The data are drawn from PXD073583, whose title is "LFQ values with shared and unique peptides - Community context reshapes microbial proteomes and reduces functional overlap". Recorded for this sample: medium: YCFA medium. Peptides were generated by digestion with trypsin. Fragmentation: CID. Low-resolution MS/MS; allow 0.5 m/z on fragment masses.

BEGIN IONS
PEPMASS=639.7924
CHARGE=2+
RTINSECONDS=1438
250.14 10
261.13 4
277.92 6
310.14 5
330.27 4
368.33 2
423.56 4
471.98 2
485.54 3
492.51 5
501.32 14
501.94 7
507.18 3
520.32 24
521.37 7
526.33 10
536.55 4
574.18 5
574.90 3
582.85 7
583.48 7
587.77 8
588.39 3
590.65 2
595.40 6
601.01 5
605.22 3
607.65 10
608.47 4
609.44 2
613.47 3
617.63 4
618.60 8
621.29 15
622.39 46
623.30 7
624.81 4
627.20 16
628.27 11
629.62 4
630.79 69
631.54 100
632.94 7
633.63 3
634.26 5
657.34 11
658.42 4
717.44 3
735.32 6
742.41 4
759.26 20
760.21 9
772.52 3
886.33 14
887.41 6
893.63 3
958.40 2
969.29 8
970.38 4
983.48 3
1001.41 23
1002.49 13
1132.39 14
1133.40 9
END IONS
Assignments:
630.79 → precursor-H2O++
520.32 → y4
1001.41 → y8
759.26 → b6
886.33 → y7
501.32 → y8++
1132.39 → b9
1002.49 → y8 isotope
657.34 → y5
250.14 → a2
760.21 → b6 isotope
1133.40 → b9 isotope
969.29 → b8
521.37 → y4 isotope
582.85 → y9++
887.41 → y7 isotope
310.14 → y2
658.42 → y5 isotope
970.38 → b8 isotope
261.13 → b2-NH3
507.18 → b4
983.48 → y8-H2O
605.22 → b5-NH3
Possible identities:
1. NYDNDHPIYK, 0.99
PTMs: none
Calculated mass: 1277.5677 Da
Share of listed intensity explained: 44%
Bond coverage: 8 of 9
Protein: non-reducing end alpha-L-arabinofuranosidase (SAMN02745229_01022, A0A1M5WEP8)
Location: 199-208
Precursor neutral mass: 1277.570 Da
Stretches of unproven order: P7-I8